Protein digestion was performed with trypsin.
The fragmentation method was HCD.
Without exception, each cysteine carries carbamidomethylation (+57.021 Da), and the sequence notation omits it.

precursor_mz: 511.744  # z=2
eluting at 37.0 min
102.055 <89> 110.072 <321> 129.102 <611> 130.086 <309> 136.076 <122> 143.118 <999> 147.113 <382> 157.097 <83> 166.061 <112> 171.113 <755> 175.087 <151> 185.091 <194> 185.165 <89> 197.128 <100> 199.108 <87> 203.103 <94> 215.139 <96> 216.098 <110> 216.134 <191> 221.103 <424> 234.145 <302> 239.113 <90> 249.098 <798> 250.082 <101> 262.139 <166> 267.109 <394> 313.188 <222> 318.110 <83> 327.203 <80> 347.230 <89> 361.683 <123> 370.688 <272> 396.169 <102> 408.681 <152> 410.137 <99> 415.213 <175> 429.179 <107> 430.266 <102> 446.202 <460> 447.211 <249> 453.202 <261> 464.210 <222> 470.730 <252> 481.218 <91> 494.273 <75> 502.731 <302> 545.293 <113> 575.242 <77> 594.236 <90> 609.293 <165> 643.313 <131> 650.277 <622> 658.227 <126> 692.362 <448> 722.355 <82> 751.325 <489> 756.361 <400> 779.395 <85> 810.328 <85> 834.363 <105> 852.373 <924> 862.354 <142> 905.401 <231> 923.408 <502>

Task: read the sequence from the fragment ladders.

The neutral mass is 1021.473 Da for the 2+ precursor at m/z 511.744.

y ions: C-terminus first, starting mass water plus a proton (19.018):
y1 147.113: +128.095 = K
y2 262.139: +115.026 = D
y? 464.210: +202.071 = a gap (could be A + M, or D + S, in either order)
y? 650.277: +186.067 = a gap (could be W, or A + D, or E + G, in either order)
y? 751.325: +101.048 = T
y? 852.373: +101.048 = T
y? 923.408: +71.035 = A
Difference between MH+ and the last y ion: 99.07 = V

That gives VATT<gap 186.067><gap 202.071>DK; these steps do not settle the rest.

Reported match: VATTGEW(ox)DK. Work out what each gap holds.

GE weighs 186.064, for the gap of 186.067.
W(ox) weighs 202.074, for the gap of 202.071.
The whole peptide comes to 1021.472 Da, against 1021.473 measured.

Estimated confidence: 90%
Identified fragments: {"102.055": "Imm-E", "129.102": "y1-H2O", "130.086": "y1-NH3", "143.118": "a2", "147.113": "y1", "171.113": "b2", "185.091": "internal TT-H2O", "203.103": "internal TT", "262.139": "y2", "318.110": "internal W(ox)D", "446.202": "y3-H2O", "453.202": "y8-H2O 2+", "464.210": "y3", "575.242": "y4-H2O", "650.277": "y5", "751.325": "y6", "834.363": "y7-H2O", "852.373": "y7", "905.401": "y8-H2O", "923.408": "y8"}